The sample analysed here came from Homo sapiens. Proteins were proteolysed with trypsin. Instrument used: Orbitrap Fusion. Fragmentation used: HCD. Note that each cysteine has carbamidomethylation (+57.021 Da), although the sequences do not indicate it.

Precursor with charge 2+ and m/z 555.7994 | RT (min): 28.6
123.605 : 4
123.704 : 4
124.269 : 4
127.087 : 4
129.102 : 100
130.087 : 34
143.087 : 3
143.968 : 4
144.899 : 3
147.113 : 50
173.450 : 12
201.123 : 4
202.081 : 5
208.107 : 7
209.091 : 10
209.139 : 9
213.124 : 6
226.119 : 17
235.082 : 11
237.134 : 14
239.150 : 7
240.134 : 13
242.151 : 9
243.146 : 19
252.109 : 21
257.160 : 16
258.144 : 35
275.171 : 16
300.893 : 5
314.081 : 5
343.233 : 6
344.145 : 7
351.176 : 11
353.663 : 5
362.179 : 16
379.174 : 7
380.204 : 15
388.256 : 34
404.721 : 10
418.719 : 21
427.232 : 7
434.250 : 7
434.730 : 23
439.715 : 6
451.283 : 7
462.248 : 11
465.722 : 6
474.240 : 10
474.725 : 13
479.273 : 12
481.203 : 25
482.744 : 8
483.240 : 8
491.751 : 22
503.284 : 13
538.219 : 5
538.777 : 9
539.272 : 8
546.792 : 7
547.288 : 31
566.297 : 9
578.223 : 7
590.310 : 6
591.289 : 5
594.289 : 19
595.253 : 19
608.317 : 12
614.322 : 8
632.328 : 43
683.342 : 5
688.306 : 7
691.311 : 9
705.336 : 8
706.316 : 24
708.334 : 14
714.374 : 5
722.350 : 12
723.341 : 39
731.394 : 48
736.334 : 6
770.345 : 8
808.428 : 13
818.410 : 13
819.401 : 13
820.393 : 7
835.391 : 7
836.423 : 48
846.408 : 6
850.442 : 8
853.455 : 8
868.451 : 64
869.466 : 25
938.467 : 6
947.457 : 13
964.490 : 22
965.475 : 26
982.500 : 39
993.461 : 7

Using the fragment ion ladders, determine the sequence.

Precursor m/z 555.7994, charge 2+, neutral mass 1109.584 Da.

The y series goes from the C-terminus, and its starting value is water plus a proton (19.018):
y1 147.113: +128.095 = K
y2 275.171: +128.058 = Q
y3 388.256: +113.085 = L/I
y4 503.284: +115.028 = a mass that would fit D
y5 632.328: +129.044 = E
y6 731.394: +99.066 = V
y7 868.451: +137.057 = H
y8 982.500: +114.049 = N
Step from the last y ion to MH+: 128.09 = K

b ladder, starting at 1.007 for a proton, read from the N-terminus:
b2 243.146: +242.139 = a gap that could be E + L/I, or K + N
b3 380.204: +137.058 = H
b4 479.273: +99.069 = V
b5 608.317: +129.044 = E
b6 723.341: +115.024 = a mass that would fit D
b7 836.423: +113.082 = L/I
b8 964.490: +128.067 = Q
Interval from the last b ion to the full peptide (MH+ less H2O): 128.09 = K

That gives KNHVE<115.024>LQK; these steps do not settle the rest. L stands for leucine or isoleucine, which have the same mass.

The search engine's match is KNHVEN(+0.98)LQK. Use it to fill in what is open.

Gap 115.024 -> N(+0.98) (115.027)
Whole peptide: calculated 1109.583 Da, measured 1109.584.

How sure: very strong, 99%
Peak annotations:
y1 +K: 147.113
y2 +Q: 275.171
y3 +L: 388.256
y4 +N(+0.98): 503.284
y5 +E: 632.328
y6 +V: 731.394
y7 +H: 868.451
y7(2+): 434.730
y8 +N: 982.500
y8(2+): 491.751
b2 +KN: 243.146
b3 +H: 380.204
b4 +V: 479.273
b5 +E: 608.317
b6 +N(+0.98): 723.341
b6(2+): 362.179
b7 +L: 836.423
b7(2+): 418.719
b8 +Q: 964.490
b8(2+): 482.744
y1-H2O: 129.102
y1-NH3: 130.087
y2-H2O: 257.160
y2-NH3: 258.144
y5-H2O: 614.322
y6-NH3: 714.374
y7-H2O: 850.442
y8-NH3: 965.475
y8-NH3(2+): 483.240
b2-NH3: 226.119
b4-NH3: 462.248
b5-H2O: 590.310
b5-NH3: 591.289
b6-H2O: 705.336
b6-NH3: 706.316
b6-NH3(2+): 353.663
b7-H2O: 818.410
b7-NH3: 819.401
b8-NH3: 947.457
b8-NH3(2+): 474.240
a7: 808.428
parent-H2O(2+): 546.792
parent-NH3(2+): 547.288
internal HV-CO: 209.139
internal HV: 237.134
internal LQ: 242.151
internal NH: 252.109
internal VEN(+0.98): 344.145
internal NHV: 351.176
internal HVEN(+0.98): 481.203